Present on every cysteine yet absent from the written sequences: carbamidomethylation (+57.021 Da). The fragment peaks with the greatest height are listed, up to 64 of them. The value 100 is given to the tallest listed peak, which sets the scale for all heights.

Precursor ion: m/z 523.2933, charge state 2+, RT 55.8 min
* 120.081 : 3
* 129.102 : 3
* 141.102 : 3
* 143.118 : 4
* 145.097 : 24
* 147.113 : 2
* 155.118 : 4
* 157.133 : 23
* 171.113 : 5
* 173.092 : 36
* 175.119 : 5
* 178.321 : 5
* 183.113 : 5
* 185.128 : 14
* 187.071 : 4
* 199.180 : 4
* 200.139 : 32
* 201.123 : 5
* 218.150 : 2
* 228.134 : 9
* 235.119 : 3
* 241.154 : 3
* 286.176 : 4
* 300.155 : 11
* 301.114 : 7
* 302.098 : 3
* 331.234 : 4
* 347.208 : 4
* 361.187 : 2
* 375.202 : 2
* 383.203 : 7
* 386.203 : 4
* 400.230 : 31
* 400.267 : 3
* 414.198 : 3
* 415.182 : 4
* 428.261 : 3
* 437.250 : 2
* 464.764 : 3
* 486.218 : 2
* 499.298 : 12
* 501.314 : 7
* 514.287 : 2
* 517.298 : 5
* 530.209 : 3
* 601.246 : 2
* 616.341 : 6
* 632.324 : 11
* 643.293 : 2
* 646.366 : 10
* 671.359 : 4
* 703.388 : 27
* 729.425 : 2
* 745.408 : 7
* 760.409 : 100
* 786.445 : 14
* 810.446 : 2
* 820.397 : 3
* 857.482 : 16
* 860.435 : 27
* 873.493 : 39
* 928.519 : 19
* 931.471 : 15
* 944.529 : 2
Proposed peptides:
* TALGGFVPQR: 99%
Modified residues: none | Chemical formula: C47H76N14O13 | Error: +0.4 ppm | Intensity explained: 50% | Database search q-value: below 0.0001 | Measured neutral mass: 1044.572 Da | Order taken from the database: G5-F6, P8-Q9
Peak identities: {"immonium F": 120.081, "int(LG-CO)": 143.118, "a2": 145.097, "int(LG)": 171.113, "b2": 173.092, "y1": 175.119, "int(LGG)": 228.134, "b3": 286.176, "int(GGFV)": 361.187, "int(LGGF)": 375.202, "y3-NH3": 383.203, "y3": 400.230, "y8 2+": 437.250, "y4": 499.298, "parent-H2O 2+": 514.287, "y6": 703.388, "y7": 760.409, "y8": 873.493, "y9": 944.529}
Likely also present: LADIDADLAK, 2+, precursor 522.78. Ions: y1 147.113, b2 185.128, y2 218.150, b3 300.155, y3 331.234, y5 517.298, y6 632.324, y7 745.408, y8 860.435, y9 931.471

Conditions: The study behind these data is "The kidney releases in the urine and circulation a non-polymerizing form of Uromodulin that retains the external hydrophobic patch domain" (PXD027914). The sample: organism: Homo sapiens; method: Orbitrap Fusion Lumos, trypsin digest, EThcD. Digestion was done with trypsin. Spectra were acquired by HCD fragmentation.